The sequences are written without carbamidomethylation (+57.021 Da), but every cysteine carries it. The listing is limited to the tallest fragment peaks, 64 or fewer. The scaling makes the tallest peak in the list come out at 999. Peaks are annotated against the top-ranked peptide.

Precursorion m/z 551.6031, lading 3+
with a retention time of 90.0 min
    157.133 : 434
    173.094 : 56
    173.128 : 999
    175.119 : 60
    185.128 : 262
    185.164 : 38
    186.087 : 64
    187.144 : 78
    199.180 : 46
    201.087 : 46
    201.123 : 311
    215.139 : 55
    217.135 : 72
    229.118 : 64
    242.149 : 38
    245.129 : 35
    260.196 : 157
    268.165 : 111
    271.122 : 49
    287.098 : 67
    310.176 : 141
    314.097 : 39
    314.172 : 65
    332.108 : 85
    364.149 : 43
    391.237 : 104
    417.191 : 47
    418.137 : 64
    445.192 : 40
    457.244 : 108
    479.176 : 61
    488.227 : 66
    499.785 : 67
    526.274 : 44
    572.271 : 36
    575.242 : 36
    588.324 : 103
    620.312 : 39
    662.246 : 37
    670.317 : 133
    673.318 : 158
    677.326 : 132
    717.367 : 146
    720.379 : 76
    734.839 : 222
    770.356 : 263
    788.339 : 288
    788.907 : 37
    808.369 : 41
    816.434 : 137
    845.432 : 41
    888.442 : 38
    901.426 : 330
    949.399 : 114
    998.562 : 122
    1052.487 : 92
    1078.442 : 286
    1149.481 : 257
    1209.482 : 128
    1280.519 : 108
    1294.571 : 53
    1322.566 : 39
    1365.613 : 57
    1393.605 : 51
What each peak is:
m/z 157.133: a2
m/z 770.356: y14²⁺
m/z 185.128: b2
m/z 734.839: y13²⁺
m/z 260.196: y2
m/z 670.317: y12²⁺
m/z 677.326: y7
m/z 391.237: y3
m/z 1052.487: y10
m/z 287.098: int. GGGD
m/z 488.227: int. AEMR
m/z 314.172: b3
m/z 1365.613: a13
m/z 1393.605: b13
m/z 417.191: int. EMR
m/z 845.432: b7
m/z 808.369: y8
m/z 620.312: y6
Putative IDs:
- LAEMRPFMGGGDMIK | 99%
Mods: none; Elemental formula: C71H117N19O20S3; Theoretical neutral mass: 1651.7884 Da; Intensity explained: 30%; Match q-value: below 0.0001; Source protein: Cysteine desulfurase (sufS, Q5LRV9); Protein positions: 242-256; Precursor neutral mass: 1651.787 Da; Residues the ladder does not order: M4-R5, P6-F7, G10-D12, I14-K15

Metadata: The study covers Alteromonas macleodii and Ruegeria pomeroyi DSS-3. Recorded for this sample: strain: DSS-3; material: cells; medium: acetate. The enzyme used for digestion was trypsin. Spectra from Orbitrap Fusion.